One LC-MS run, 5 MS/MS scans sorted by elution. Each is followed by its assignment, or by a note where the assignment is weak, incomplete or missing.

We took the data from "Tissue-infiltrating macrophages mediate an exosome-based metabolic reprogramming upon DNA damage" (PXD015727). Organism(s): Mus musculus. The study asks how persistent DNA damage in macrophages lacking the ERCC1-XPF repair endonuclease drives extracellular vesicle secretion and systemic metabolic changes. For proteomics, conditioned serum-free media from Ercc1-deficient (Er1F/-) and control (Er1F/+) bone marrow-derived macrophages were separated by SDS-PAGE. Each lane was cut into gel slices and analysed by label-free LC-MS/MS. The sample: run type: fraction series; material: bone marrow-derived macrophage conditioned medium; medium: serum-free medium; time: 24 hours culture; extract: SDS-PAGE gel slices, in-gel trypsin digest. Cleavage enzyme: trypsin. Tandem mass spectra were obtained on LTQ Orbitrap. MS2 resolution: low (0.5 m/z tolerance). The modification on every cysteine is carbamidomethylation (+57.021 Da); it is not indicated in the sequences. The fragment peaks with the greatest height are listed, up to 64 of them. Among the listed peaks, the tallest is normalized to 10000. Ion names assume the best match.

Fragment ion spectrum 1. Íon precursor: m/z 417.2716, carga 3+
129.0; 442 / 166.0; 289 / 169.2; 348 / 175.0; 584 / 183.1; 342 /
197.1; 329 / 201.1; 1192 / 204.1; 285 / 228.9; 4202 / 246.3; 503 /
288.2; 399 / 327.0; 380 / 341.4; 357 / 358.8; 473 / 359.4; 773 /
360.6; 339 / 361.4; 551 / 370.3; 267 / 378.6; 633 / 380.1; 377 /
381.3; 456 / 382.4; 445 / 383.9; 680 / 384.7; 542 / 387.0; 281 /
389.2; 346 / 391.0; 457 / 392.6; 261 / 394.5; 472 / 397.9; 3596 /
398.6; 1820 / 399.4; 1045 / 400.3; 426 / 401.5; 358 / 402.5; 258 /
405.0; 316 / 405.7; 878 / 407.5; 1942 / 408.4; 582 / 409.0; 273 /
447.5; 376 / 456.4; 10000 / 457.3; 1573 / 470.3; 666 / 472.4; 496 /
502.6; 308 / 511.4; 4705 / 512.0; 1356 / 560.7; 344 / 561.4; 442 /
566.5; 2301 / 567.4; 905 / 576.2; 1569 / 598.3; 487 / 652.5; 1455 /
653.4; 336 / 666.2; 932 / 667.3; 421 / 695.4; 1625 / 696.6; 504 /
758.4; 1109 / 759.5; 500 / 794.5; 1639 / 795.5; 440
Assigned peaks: 175.0 (y1 +R) | 246.3 (y2 +A) | 456.4 (y4 +PI) | 652.5 (y6 +PV) | 447.5 (y8^2 +LK) | 511.4 (y9^2 +K) | 576.2 (y10^2 +E) | 470.3 (b4) | 598.3 (b5 +K) | 695.4 (b6 +P) | 794.5 (b7 +V) | 397.9 (b7^2) | 201.1 (a2) | 228.9 (y4^2 or b2) | 457.3 (y4 M+1) | 653.4 (y6 M+1) | 696.6 (b6 M+1) | 795.5 (b7 M+1)
Rank 1: VEKLKPVPIAR, almost certain
Chemical formula: C58H104N16O14 | Error: +0.9 ppm | Intensity explained: 56% | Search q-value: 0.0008 | Source protein: Macrophage-capping protein (Capg, P24452) | Position in protein: 26-36 | Precursor neutral mass: 1248.793 Da | Order not shown by the fragments: P8-I9

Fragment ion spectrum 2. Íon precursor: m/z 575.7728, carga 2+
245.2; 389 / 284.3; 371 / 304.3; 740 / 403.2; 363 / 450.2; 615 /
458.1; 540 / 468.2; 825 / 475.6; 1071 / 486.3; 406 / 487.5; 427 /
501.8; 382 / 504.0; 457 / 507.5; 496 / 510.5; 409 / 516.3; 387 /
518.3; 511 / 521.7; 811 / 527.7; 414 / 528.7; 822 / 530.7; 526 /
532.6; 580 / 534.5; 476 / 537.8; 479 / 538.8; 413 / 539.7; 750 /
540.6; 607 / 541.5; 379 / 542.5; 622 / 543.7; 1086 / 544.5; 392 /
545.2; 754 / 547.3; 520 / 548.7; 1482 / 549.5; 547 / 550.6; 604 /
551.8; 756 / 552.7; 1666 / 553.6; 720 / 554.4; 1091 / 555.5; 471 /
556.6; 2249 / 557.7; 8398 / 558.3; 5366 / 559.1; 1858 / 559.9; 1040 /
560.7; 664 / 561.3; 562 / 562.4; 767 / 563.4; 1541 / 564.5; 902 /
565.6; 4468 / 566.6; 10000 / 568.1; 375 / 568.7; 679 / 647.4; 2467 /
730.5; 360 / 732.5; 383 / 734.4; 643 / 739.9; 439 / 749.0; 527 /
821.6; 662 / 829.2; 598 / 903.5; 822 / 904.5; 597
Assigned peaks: no assignments
Rank 1: no peptide assigned
Precursor neutral mass: 1149.531 Da

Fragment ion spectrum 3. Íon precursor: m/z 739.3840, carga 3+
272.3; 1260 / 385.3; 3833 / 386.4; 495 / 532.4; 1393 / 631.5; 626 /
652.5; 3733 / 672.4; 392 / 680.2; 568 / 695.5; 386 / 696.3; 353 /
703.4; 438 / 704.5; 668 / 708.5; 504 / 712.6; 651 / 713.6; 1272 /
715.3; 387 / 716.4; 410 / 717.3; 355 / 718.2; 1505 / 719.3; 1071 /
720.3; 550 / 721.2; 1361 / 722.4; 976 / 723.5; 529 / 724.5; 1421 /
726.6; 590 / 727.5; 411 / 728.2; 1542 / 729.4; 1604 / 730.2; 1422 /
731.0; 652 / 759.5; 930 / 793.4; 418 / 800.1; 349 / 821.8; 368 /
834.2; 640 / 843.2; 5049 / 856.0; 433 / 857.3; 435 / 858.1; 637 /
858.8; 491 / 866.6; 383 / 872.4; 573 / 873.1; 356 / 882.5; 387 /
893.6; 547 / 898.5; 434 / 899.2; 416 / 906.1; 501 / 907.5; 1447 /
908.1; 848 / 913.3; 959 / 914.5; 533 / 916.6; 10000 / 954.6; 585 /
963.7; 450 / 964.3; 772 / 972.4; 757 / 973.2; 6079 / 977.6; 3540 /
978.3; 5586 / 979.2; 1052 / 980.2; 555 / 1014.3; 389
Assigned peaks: 272.3 (y2 +PR) | 385.3 (y3 +L) | 532.4 (y4 +F) | 631.5 (y5 +V) | 759.5 (y6 +Q) | 652.5 (y11^2) | 913.3 (b8) | 729.4 (b13^2) | 793.4 (b14^2 +Q) | 843.2 (b15^2 +V) | 916.6 (b16^2 +F) | 973.2 (b17^2 +L) | 907.5 (b16-18^2) | 386.4 (y3 M+1) | 914.5 (b8 M+1)
Rank 1: AWTNPETLTESQVQVFLPR, highly likely
Chemical formula: C100H154N26O31 | Error: +1.3 ppm | Intensity explained: 49% | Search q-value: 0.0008 | Source protein: Serpin B8 (Serpinb8, O08800) | Position in protein: 252-270 | Precursor neutral mass: 2215.130 Da | Order not shown by the fragments: A1-L8, T9-V13, P18-R19

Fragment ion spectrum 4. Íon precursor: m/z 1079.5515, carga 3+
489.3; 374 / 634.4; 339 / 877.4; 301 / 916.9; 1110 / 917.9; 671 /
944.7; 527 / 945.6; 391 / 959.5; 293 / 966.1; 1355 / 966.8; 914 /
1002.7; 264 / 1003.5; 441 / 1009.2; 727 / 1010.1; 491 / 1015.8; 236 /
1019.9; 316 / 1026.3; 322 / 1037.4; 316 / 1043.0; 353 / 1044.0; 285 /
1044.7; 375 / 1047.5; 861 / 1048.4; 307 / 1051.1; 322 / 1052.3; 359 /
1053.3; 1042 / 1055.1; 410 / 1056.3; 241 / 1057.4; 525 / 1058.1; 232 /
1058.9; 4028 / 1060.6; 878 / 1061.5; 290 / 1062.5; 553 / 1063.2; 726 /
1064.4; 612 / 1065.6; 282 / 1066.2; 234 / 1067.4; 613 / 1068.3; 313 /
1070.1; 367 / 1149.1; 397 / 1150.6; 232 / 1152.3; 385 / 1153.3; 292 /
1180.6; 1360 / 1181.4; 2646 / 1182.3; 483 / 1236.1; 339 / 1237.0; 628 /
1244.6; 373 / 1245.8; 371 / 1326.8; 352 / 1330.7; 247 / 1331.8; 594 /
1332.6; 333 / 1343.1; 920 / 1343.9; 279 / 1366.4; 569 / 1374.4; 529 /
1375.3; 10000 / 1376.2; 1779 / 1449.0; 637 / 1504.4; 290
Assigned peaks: 634.4 (y6) | 1331.8 (y12) | 1058.9 (y19^2) | 1152.3 (y21^2 +GE) | 916.9 (y25^3) | 966.1 (y26^3 +M[Oxidation]) | 489.3 (b4) | 877.4 (b7 +PYQ) | 1066.2 (b19^2) | 1180.6 (y22^2 or b21^2) | 1332.6 (y12 M+1)
Rank 1: VLEM[Oxidation]PYQGGELSM[Oxidation]VILLPKDIEDESTGLK, highly likely
Chemical formula: C142H234N32O49S2 | Error: +2.6 ppm | Intensity explained: 22% | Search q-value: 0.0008 | Source protein: Leukocyte elastase inhibitor A (Serpinb1a, Q9D154) | Position in protein: 216-244 | Precursor neutral mass: 3235.633 Da | Order not shown by the fragments: V1-E3, P5-Q7, G9-E10, L11-L17, P18-K19, D20-D23, E24-K29

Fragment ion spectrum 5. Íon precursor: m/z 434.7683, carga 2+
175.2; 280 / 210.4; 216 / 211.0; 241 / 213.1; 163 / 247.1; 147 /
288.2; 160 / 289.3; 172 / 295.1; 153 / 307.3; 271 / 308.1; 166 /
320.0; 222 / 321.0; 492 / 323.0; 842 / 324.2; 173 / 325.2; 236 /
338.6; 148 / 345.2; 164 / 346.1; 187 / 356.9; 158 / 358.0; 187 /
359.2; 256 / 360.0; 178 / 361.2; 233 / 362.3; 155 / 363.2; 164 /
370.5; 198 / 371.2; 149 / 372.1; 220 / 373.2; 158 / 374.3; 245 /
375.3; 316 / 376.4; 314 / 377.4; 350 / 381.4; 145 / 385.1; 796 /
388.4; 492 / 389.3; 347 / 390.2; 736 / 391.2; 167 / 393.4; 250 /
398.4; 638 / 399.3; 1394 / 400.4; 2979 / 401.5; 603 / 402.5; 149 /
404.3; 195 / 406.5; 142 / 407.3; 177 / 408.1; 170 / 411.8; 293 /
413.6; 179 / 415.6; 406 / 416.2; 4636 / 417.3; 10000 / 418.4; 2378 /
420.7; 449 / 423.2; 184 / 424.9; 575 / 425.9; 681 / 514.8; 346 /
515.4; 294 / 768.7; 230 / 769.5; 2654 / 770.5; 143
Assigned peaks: no assignments
Rank 1: not identified
Precursor neutral mass: 867.522 Da